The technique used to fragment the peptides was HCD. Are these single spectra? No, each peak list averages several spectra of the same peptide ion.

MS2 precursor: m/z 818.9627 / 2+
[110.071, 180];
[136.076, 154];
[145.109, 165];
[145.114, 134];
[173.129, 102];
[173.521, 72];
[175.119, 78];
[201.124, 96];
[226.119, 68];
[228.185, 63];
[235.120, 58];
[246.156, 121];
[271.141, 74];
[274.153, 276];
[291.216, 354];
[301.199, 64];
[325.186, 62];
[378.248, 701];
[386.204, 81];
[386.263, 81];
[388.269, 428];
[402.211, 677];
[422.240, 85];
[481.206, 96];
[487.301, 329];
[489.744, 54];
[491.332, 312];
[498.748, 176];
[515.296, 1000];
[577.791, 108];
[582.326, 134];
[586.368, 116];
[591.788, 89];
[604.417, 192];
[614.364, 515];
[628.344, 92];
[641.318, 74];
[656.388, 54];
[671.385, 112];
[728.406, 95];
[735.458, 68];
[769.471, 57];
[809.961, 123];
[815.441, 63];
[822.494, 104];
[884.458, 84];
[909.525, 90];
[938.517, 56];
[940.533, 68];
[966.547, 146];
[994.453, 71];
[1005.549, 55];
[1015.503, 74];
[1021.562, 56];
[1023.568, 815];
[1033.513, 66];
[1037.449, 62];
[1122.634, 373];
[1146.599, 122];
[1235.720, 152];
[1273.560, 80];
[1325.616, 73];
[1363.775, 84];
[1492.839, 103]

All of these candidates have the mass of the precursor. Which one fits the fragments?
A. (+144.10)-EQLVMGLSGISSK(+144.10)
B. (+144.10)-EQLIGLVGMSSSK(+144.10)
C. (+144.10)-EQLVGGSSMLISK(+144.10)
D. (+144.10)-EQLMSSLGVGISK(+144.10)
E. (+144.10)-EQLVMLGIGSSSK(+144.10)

Final answer: C, (+144.10)-EQLVGGSSMLISK(+144.10).

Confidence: very strong, 99%
Interpreted peaks:
291.216: y1+
378.248: y2+
491.332: y3+
604.417: y4+
735.458: y5+
822.494: y6+
909.525: y7+
966.547: y8+
1023.568: y9+
1122.634: y10+
1235.720: y11+
1363.775: y12+
274.153: b1+
402.211: b2+
515.296: b3+
614.364: b4+
671.385: b5+
728.406: b6+
815.441: b7+
1033.513: b9+
1146.599: b10+
1005.549: y9-H2O+
884.458: b8-H2O+
1015.503: b9-H2O+
246.156: a1+
487.301: a3+
586.368: a4+
809.961: precursor-H2O++
173.129: int IS-CO
201.124: int IS
145.109: tag ion